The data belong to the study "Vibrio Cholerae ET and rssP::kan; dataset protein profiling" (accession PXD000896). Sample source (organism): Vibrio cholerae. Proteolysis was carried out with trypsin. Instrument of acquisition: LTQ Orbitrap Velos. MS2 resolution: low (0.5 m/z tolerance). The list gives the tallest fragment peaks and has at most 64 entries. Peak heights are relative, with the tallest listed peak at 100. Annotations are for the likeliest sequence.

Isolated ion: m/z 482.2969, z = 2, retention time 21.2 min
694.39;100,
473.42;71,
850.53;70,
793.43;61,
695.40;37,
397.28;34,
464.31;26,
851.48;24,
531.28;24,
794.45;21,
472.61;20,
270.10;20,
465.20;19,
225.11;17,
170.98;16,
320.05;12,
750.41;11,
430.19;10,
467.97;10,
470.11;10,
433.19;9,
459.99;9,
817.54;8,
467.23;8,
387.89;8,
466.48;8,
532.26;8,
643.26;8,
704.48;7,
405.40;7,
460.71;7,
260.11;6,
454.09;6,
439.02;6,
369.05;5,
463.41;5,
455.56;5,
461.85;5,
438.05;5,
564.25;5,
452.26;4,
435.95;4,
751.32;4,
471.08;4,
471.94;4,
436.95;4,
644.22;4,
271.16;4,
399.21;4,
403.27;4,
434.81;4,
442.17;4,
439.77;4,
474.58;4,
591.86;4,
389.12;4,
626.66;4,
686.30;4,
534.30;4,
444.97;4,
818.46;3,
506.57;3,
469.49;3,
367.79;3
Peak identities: 170.98 -> b2, 260.11 -> y2, 270.10 -> b3, 397.28 -> y7 2+, 430.19 -> y4, 433.19 -> b4, 473.42 -> precursor-H2O 2+, 531.28 -> y5, 532.26 -> y5 iso1, 534.30 -> b5, 686.30 -> b7-H2O, 694.39 -> y6, 695.40 -> y6 iso1, 704.48 -> b7, 793.43 -> y7, 794.45 -> y7 iso1, 817.54 -> b8, 818.46 -> b8 iso1, 850.53 -> y8, 851.48 -> y8 iso1
Call: IGVYTGLLK
P(correct): 99%
Theoretical neutral mass: 962.5801 Da
Mass error: -0.9 ppm
Intensity explained: 64%
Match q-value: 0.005
Observed mass: 962.579 Da
Stretches of unproven order: G6-L7